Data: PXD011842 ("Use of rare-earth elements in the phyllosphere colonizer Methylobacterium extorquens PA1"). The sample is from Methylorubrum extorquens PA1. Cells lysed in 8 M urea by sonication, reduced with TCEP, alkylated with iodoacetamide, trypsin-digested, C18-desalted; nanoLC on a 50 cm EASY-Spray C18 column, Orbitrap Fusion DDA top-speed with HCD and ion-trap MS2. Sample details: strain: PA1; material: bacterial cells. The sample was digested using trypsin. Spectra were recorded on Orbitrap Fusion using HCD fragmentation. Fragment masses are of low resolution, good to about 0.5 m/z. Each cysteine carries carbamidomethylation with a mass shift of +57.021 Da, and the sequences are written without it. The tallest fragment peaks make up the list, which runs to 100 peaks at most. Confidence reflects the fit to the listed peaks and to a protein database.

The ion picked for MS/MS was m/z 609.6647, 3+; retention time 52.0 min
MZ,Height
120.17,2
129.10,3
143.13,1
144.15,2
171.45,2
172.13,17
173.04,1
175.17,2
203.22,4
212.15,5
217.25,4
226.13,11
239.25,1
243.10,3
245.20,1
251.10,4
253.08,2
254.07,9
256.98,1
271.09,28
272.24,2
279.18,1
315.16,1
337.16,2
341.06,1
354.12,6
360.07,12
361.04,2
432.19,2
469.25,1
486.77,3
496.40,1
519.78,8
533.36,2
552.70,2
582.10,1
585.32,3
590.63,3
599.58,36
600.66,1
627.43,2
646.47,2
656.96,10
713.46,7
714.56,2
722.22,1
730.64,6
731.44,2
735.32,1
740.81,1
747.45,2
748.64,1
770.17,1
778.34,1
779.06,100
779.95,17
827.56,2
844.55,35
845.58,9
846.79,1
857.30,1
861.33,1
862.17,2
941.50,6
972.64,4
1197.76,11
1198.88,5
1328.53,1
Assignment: NGVPFDPQKPTITSGIR [very high]
Formula: C81H131N23O25; Calculated mass: 1825.9686 Da; Backbone bonds with an ion: 10 of 16; Protein match: Serine hydroxymethyltransferase (glyA, A9VYW6); Taxon: Methylorubrum extorquens; Precursor neutral mass: 1825.972 Da; Order not fixed by the main ion series: N1-G2, P7-Q8, T13-R17
Interpreted peaks:
m/z 120.17: immonium F
m/z 144.15: a2
m/z 172.13: b2
m/z 243.10: a3
m/z 254.07: b3-17
m/z 271.09: b3
m/z 486.77: y9(2+)
m/z 519.78: y14(3+)
m/z 533.36: y5
m/z 552.70: y15(3+)
m/z 599.58: y11(2+)
m/z 646.47: y6
m/z 656.96: y12(2+)
m/z 730.64: y13(2+)
m/z 747.45: y7
m/z 748.64: y7+i
m/z 779.06: y14(2+)
m/z 844.55: y8
m/z 845.58: y8+i
m/z 972.64: y9
m/z 1197.76: y11
m/z 1198.88: y11+i